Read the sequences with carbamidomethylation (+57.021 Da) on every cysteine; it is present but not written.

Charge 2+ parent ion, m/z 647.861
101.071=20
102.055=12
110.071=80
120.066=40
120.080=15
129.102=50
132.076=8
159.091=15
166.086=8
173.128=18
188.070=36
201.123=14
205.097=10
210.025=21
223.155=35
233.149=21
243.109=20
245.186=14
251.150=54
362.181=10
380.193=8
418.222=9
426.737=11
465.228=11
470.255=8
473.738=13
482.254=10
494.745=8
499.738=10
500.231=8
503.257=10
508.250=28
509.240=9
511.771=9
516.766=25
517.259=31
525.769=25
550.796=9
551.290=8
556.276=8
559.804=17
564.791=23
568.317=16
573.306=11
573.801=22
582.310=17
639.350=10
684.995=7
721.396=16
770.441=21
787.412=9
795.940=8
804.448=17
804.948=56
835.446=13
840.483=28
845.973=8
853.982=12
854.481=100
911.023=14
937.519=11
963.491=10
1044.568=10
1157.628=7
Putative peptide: HLEKNVNQSLL, 99%
Formula: C56H95N17O18 | Theoretical neutral mass: 1293.7041 Da | Intensity explained: 37%
Interpreted peaks:
  101.071 Q immonium
  102.055 E immonium
  110.071 H immonium
  223.155 a2
  245.186 y2
  251.150 b2
  362.181 b3-H2O
  380.193 b3
  418.222 b7++
  473.738 b8-NH3++
  482.254 b8++
  516.766 b9-H2O++
  517.259 b9-NH3++
  525.769 b9++
  573.306 b10-H2O++
  573.801 b10-NH3++
  582.310 b10++
  639.350 prec-NH3++
  721.396 b6
  835.446 b7
  963.491 b8
  1044.568 y9

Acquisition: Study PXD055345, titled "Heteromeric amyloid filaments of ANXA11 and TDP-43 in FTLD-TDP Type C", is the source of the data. This one is from Homo sapiens. Recorded for this sample: material: prefrontal cortex, sarkosyl-insoluble filament extract; clinical group: FTLD-TDP type C; extract: sarkosyl-insoluble, chymotrypsin digest; fraction: 3. Cleaved with chymotrypsin. The fragmentation method was HCD, and the measurements were made on Q Exactive Plus.